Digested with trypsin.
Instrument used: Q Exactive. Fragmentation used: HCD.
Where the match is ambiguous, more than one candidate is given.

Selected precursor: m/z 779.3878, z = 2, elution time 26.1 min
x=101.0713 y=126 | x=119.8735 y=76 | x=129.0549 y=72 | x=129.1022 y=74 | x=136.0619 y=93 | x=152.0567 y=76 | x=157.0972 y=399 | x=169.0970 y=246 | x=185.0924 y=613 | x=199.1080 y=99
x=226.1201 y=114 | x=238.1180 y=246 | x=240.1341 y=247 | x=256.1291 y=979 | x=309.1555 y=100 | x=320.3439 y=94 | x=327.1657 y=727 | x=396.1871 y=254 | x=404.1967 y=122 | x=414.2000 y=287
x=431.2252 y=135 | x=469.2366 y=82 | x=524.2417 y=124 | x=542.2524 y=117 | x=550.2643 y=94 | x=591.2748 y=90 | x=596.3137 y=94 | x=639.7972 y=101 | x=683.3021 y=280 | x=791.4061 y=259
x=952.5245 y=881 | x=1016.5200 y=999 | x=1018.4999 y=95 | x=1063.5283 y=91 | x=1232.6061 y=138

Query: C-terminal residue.
Lysine, written K.

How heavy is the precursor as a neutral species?
A neutral mass of 1556.761 Da follows from (m/z − 1.00728) × 2.

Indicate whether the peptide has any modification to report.
Yes, report oxidation on M13.

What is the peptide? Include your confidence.
SPAASQPQLQQQM(ox)K [0.99]

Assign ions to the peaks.
550.2643	y4
791.4061	y6
1016.5200	y8
185.0924	b2
256.1291	b3
327.1657	b4
414.2000	b5
542.2524	b6
129.1022	y1-H2O
404.1967	y3-H2O
952.5245	y8-CH4SO
238.1180	b3-H2O
309.1555	b4-H2O
396.1871	b5-H2O
524.2417	b6-H2O
157.0972	a2
169.0970	int PA
226.1201	int QP
240.1341	int PAA
101.0713	imm Q